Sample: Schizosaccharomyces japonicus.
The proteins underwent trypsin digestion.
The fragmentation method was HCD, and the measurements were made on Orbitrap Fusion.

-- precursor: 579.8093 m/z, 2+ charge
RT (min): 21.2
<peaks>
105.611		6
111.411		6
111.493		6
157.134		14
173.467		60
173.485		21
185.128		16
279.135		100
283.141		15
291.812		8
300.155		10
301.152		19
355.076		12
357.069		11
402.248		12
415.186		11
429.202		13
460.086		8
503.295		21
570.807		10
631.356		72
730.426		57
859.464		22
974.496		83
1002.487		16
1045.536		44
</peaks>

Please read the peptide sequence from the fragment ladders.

Given a precursor m/z of 579.8093 and a charge of 2+, the neutral mass equals 1157.604 Da.

y ladder (C-terminus first), start = water + proton (19.018):
y? 402.248: +383.230 = a gap (residues unknown)
y? 503.295: +101.047 = T
y? 631.356: +128.061 = Q
y? 730.426: +99.070 = V
y? 859.464: +129.038 = E
y? 974.496: +115.032 = D
y? 1045.536: +71.040 = A
End of the y ladder to MH+: 113.08 = L/I

b series (read from the N-terminus; start 1.007, a proton):
b2 185.128: +184.121 = a gap that fits A + L/I (order open)
b3 300.155: +115.027 = D
b4 429.202: +129.047 = E

What the steps support is LADEVQT[gap 383.230]; they leave the rest open. Leu and Ile weigh the same, so both are written L.

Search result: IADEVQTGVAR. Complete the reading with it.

The gap of 383.230 is GVAR, calculated 383.228.
The whole peptide comes to 1157.604 Da, against 1157.604 measured.

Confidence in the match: 99%
Identified fragments:
157.134: a2
185.128: b2
300.155: b3
402.248: y4
415.186: int ADEV
429.202: b4
503.295: y5
570.807: precursor-H2O 2+
631.356: y6
730.426: y7
859.464: y8
974.496: y9
1045.536: y10